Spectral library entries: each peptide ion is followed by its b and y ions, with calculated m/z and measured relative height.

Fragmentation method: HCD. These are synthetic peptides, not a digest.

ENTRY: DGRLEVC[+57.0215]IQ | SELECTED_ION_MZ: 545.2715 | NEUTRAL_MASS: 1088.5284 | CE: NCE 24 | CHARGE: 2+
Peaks
147.08 : 70 "y1"
260.16 : 30 "y2"
329.16 : 2 "b3"
335.68 : 2 "b6²⁺"
415.69 : 56 "b7²⁺"
420.19 : 17 "y3"
442.24 : 2 "b4"
472.24 : 41 "b8²⁺"
519.26 : 4 "y4"
571.28 : 14 "b5"
670.35 : 38 "b6"
830.38 : 88 "b7"
943.47 : 100 "b8"
//

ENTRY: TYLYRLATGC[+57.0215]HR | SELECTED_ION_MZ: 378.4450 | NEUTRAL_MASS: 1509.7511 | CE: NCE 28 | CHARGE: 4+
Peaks
156.59 : 2 "y2²⁺"
175.12 : 12 "y1"
236.61 : 3 "y3²⁺"
265.12 : 12 "b2"
265.12 : 12 "y4²⁺"
312.18 : 9 "y2"
315.64 : 7 "y5²⁺"
324.17 : 1 "y8³⁺"
351.16 : 1 "y6²⁺"
378.53 : 16 "y9³⁺"
416.22 : 32 "y10³⁺"
470.58 : 2 "y11³⁺"
472.21 : 9 "y3"
485.75 : 11 "y8²⁺"
529.23 : 24 "y4"
567.29 : 100 "y9²⁺"
623.83 : 33 "y10²⁺"
630.28 : 16 "y5"
701.31 : 3 "y6"
814.40 : 3 "y7"
//

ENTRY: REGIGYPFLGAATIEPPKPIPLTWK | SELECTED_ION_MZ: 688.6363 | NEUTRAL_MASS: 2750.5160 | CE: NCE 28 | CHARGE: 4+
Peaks
147.11 : 2 "y1"
286.15 : 1 "b2"
322.69 : 1 "y5²⁺"
333.19 : 6 "y2"
338.67 : 11 "b6²⁺"
387.20 : 42 "b7²⁺"
427.76 : 1 "y7²⁺"
434.24 : 3 "y3"
456.26 : 2 "b4"
460.73 : 12 "b8²⁺"
513.28 : 18 "b5"
517.28 : 10 "b9²⁺"
530.98 : 1 "y14³⁺"
540.33 : 1 "y9²⁺"
545.79 : 15 "b10²⁺"
581.31 : 6 "b11²⁺"
588.86 : 27 "y10²⁺"
611.36 : 3 "y17³⁺"
616.82 : 3 "b12²⁺"
644.38 : 11 "y5"
653.38 : 4 "y11²⁺"
667.35 : 1 "b13²⁺"
676.34 : 89 "b6"
692.73 : 23 "y19³⁺"
709.92 : 8 "y12²⁺"
747.09 : 1 "y20³⁺"
760.45 : 24 "y13²⁺"
788.41 : 1 "b15²⁺"
795.97 : 27 "y14²⁺"
831.48 : 16 "y15²⁺"
854.51 : 4 "y7"
860.00 : 100 "y16²⁺"
916.54 : 28 "y17²⁺"
920.46 : 49 "b8"
990.07 : 7 "y18²⁺"
1033.55 : 4 "b9"
1038.60 : 4 "y19²⁺"
1079.66 : 1 "y9"
1090.57 : 3 "b10"
1161.61 : 1 "b11"
1176.71 : 13 "y10"
1305.76 : 3 "y11"
1418.84 : 1 "y12"
//

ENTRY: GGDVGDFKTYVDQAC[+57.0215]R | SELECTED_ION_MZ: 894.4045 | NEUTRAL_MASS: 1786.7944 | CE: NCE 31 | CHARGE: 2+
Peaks
175.12 : 7 "y1"
230.08 : 24 "b3"
329.15 : 9 "b4"
335.15 : 2 "y2"
406.19 : 7 "y3"
501.19 : 11 "b6"
534.25 : 50 "y4"
570.78 : 8 "y9²⁺"
644.31 : 19 "y10²⁺"
648.26 : 10 "b7"
649.27 : 27 "y5"
701.82 : 2 "y11²⁺"
730.34 : 20 "y12²⁺"
748.34 : 21 "y6"
776.36 : 3 "b8"
779.87 : 36 "y13²⁺"
837.38 : 5 "y14²⁺"
877.41 : 12 "b9"
911.40 : 48 "y7"
1012.45 : 100 "y8"
1040.47 : 6 "b10"
1139.54 : 2 "b11"
1140.55 : 38 "y9"
1254.56 : 7 "b12"
1287.61 : 22 "y10"
1402.64 : 6 "y11"
1459.66 : 17 "y12"
//

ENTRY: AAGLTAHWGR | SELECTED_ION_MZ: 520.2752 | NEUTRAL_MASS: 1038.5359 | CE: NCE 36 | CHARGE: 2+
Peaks
143.08 : 29 "b2"
175.12 : 11 "y1"
200.10 : 52 "b3"
232.14 : 18 "y2"
313.19 : 3 "b4"
313.66 : 11 "y5²⁺"
364.19 : 23 "y6²⁺"
414.23 : 3 "b5"
418.22 : 42 "y3"
420.73 : 8 "y7²⁺"
449.24 : 19 "y8²⁺"
484.76 : 14 "y9²⁺"
555.28 : 50 "y4"
622.33 : 2 "b7"
626.32 : 57 "y5"
727.36 : 100 "y6"
840.45 : 9 "y7"
897.47 : 41 "y8"
968.51 : 4 "y9"
//

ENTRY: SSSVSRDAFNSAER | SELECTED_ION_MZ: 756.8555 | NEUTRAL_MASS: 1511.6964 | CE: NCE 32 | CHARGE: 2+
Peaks
175.07 : 4 "b2"
175.12 : 100 "y1"
262.10 : 6 "b3"
304.16 : 4 "y2"
375.20 : 3 "y3"
462.23 : 14 "y4"
576.27 : 18 "y5"
604.30 : 20 "b6"
669.82 : 4 "y12²⁺"
719.33 : 65 "b7"
723.34 : 23 "y6"
790.37 : 6 "b8"
794.38 : 81 "y7"
909.41 : 48 "y8"
937.44 : 20 "b9"
1051.48 : 23 "b10"
1138.51 : 14 "b11"
1209.55 : 21 "b12"
1338.59 : 57 "b13"
//

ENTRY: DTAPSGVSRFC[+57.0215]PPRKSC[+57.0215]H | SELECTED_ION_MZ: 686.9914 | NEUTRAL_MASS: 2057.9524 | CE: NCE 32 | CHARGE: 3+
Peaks
156.08 : 43 "y1"
217.08 : 17 "b2"
385.17 : 3 "b4"
686.82 : 29 "b13²⁺"
687.34 : 55 "y5"
716.34 : 6 "y11²⁺"
794.39 : 9 "y13²⁺"
837.90 : 17 "y14²⁺"
881.44 : 3 "y7"
886.43 : 100 "y15²⁺"
921.95 : 17 "y16²⁺"
//

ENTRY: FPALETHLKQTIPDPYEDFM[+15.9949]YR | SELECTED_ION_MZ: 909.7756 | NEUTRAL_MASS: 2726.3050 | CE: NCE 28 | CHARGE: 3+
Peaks
175.12 : 7 "y1"
245.13 : 24 "b2"
316.17 : 21 "b3"
429.25 : 10 "b4"
485.22 : 3 "y3"
519.29 : 5 "b9²⁺"
558.29 : 8 "b5"
568.74 : 58 "y8²⁺"
583.32 : 10 "b10²⁺"
626.25 : 5 "y9²⁺"
632.29 : 12 "y4"
633.85 : 46 "b11²⁺"
659.34 : 6 "b6"
674.78 : 44 "y10²⁺"
690.39 : 81 "b12²⁺"
747.31 : 13 "y5"
796.43 : 16 "b14²⁺"
876.36 : 16 "y6"
1037.58 : 8 "b9"
1039.42 : 7 "y7"
1136.47 : 75 "y8"
1165.64 : 4 "b10"
1251.50 : 8 "y9"
1266.68 : 7 "b11"
1348.55 : 100 "y10"
1379.77 : 24 "b12"
//

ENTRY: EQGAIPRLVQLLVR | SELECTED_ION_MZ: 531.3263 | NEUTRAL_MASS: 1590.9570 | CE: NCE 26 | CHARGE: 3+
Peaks
175.12 : 1 "y1"
258.11 : 4 "b2"
274.19 : 1 "y2"
314.71 : 1 "y5²⁺"
315.13 : 1 "b3"
386.17 : 1 "b4"
387.27 : 3 "y3"
498.84 : 1 "y8²⁺"
499.25 : 1 "b5"
500.36 : 5 "y4"
547.36 : 100 "y9²⁺"
603.91 : 31 "y10²⁺"
628.41 : 7 "y5"
639.42 : 8 "y11²⁺"
667.94 : 86 "y12²⁺"
727.48 : 1 "y6"
731.96 : 1 "y13²⁺"
840.57 : 1 "y7"
//

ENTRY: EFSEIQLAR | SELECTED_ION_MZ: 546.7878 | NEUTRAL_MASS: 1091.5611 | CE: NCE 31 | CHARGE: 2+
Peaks
175.12 : 12 "y1"
244.15 : 1 "y4²⁺"
246.16 : 23 "y2"
277.12 : 10 "b2"
300.70 : 4 "y5²⁺"
359.24 : 33 "y3"
364.15 : 2 "b3"
408.73 : 1 "y7²⁺"
482.27 : 1 "y8²⁺"
487.30 : 83 "y4"
493.19 : 2 "b4"
600.38 : 72 "y5"
606.28 : 1 "b5"
729.43 : 28 "y6"
816.46 : 100 "y7"
963.53 : 3 "y8"
//

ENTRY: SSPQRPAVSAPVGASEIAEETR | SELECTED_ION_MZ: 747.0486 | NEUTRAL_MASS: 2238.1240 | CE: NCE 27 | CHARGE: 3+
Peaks
175.07 : 8 "b2"
175.12 : 5 "y1"
276.17 : 10 "y2"
405.21 : 6 "y3"
412.22 : 9 "b8²⁺"
455.74 : 7 "b9²⁺"
491.26 : 21 "b10²⁺"
534.25 : 21 "y4"
539.79 : 24 "b11²⁺"
556.28 : 10 "b5"
589.32 : 12 "b12²⁺"
605.29 : 48 "y5"
617.83 : 14 "b13²⁺"
629.82 : 84 "y12²⁺"
653.35 : 16 "b14²⁺"
665.34 : 11 "y13²⁺"
696.87 : 9 "b15²⁺"
718.37 : 45 "y6"
761.39 : 9 "b16²⁺"
823.44 : 11 "b8"
842.43 : 6 "y17²⁺"
847.42 : 33 "y7"
910.47 : 12 "b9"
934.45 : 44 "y8"
981.51 : 100 "b10"
984.51 : 7 "y19²⁺"
1005.48 : 21 "y9"
1033.01 : 21 "b21²⁺"
1033.04 : 21 "y20²⁺"
1062.51 : 78 "y10"
1161.57 : 14 "y11"
1177.63 : 10 "b12"
1258.63 : 27 "y12"
//

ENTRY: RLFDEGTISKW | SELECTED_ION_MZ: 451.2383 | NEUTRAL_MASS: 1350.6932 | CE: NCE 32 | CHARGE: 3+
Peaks
205.10 : 13 "y1"
267.16 : 3 "y4²⁺"
270.19 : 21 "b2"
333.19 : 12 "y2"
417.26 : 26 "b3"
420.22 : 39 "y3"
532.29 : 100 "b4"
574.31 : 6 "b10²⁺"
634.36 : 5 "y5"
661.33 : 23 "b5"
691.38 : 5 "y6"
718.35 : 28 "b6"
819.40 : 13 "b7"
820.42 : 3 "y7"
932.48 : 4 "b8"
//

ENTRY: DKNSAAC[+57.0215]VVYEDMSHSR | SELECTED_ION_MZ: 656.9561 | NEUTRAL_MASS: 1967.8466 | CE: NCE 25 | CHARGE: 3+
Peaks
175.12 : 11 "y1"
244.13 : 24 "b2"
262.15 : 7 "y2"
358.17 : 8 "b3"
399.21 : 9 "y3"
473.23 : 8 "b9²⁺"
512.71 : 26 "y8²⁺"
727.31 : 23 "y12²⁺"
732.31 : 28 "y6"
762.83 : 10 "y13²⁺"
806.35 : 40 "y14²⁺"
846.38 : 36 "b8"
861.35 : 31 "y7"
863.37 : 100 "y15²⁺"
945.45 : 12 "b9"
1024.42 : 67 "y8"
1123.48 : 12 "y9"
//

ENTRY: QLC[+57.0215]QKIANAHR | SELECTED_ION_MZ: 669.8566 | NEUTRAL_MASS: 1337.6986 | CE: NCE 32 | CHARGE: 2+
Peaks
175.12 : 55 "y1"
242.15 : 15 "b2"
312.18 : 13 "y2"
402.18 : 27 "b3"
469.27 : 9 "y8²⁺"
497.26 : 27 "y4"
549.29 : 53 "y9²⁺"
568.30 : 85 "y5"
605.83 : 22 "y10²⁺"
681.38 : 100 "y6"
809.47 : 53 "y7"
937.53 : 37 "y8"
1097.56 : 59 "y9"
//